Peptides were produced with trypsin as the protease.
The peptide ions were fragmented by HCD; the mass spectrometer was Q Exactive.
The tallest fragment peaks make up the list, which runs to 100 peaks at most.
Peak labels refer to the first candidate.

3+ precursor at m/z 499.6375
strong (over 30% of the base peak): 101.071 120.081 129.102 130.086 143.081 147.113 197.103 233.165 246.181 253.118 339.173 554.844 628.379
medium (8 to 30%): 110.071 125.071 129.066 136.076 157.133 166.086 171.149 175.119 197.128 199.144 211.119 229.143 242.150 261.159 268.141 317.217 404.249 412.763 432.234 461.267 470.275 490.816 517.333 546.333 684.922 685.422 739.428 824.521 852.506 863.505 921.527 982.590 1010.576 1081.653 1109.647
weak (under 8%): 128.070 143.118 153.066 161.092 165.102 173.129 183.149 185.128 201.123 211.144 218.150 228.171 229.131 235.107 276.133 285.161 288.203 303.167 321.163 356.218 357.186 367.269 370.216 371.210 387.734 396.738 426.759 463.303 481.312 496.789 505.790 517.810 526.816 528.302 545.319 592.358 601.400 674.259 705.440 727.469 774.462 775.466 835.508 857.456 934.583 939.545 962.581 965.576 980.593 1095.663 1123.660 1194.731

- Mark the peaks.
  101.071 -> a2, 120.081 -> F immonium, 129.066 -> b2, 129.102 -> y1-H2O, 130.086 -> y1-NH3, 147.113 -> y1, 157.133 -> int AL-CO, 173.129 -> int IS-CO, 183.149 -> int PL-CO, 185.128 -> int AL, 201.123 -> int IS, 211.144 -> int PL, 228.171 -> y2-H2O, 233.165 -> int LF-CO, 242.150 -> b3, 246.181 -> y2, 261.159 -> int LF, 276.133 -> int FQ, 317.217 -> y3, 371.210 -> b4-H2O, 404.249 -> y4, 412.763 -> y8^2+, 432.234 -> int FQR, 490.816 -> y9^2+, 517.333 -> y5, 545.319 -> int LFQR, 546.333 -> y10-NH3^2+, 554.844 -> y10^2+, 628.379 -> y11^2+, 684.922 -> y12^2+, 685.422 -> y12^2+ isotope, 727.469 -> y7, 824.521 -> y8

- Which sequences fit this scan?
  GALFQRPPLISAVK
Match probability: 0.99

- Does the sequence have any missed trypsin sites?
  No missed sites.

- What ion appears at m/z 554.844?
  Ion y10^2+ is the peak at m/z 554.844: the last 10 residues (QRPPLISAVK), charge 2+.